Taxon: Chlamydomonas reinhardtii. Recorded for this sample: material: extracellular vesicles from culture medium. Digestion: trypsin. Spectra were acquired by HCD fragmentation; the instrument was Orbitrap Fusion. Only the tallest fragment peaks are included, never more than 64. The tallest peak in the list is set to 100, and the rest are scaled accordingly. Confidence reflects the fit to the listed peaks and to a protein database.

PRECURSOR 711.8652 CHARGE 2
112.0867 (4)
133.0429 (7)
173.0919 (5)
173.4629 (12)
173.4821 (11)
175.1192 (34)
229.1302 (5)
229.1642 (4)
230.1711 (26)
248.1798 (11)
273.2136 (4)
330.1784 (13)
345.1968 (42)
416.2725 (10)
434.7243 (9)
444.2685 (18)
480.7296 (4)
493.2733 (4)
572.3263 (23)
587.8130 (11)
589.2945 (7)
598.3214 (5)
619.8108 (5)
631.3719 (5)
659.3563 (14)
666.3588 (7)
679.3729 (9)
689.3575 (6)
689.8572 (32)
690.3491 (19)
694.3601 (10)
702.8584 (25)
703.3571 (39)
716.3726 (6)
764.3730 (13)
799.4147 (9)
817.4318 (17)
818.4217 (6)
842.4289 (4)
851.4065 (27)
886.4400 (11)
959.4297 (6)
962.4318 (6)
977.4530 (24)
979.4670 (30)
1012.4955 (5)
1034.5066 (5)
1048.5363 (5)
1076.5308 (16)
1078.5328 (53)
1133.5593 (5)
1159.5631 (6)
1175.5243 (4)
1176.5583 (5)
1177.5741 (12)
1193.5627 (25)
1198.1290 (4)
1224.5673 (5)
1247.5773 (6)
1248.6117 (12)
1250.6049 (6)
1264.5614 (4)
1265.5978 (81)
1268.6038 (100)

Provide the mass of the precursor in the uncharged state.
Mass (neutral) 1421.716 Da, computed as (m/z − 1.00728) × 2.

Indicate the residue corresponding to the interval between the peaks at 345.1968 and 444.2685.
Between the peaks lies a gap of 99.0717, matching valine (V), for which the residue mass is 99.0684.

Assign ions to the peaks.
mz,ion
112.0867,Imm-R-NH3
133.0429,Imm-C(cam)
173.0919,internal-TA
175.1192,y1
229.1302,y2-NH3
230.1711,intact tag
330.1784,y3-NH3
345.1968,b1
416.2725,a2
444.2685,b2
572.3263,b3
659.3563,b4
702.8584,parent-H2O^2
703.3571,parent-NH3^2
716.3726,b5
764.3730,y7
799.4147,b6-H2O
817.4318,b6
851.4065,y8
962.4318,y9-NH3
977.4530,b7
979.4670,y9
1048.5363,a8
1076.5308,b8
1078.5328,y10
1159.5631,b9-H2O
1177.5741,b9
1248.6117,b10

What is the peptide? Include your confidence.
[+229.1629]-DVQSGTC[+57.0215]VTAR (0.99)

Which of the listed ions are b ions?
b1, b2, b3, b4, b5, b6, b7, b8, b9 and b10.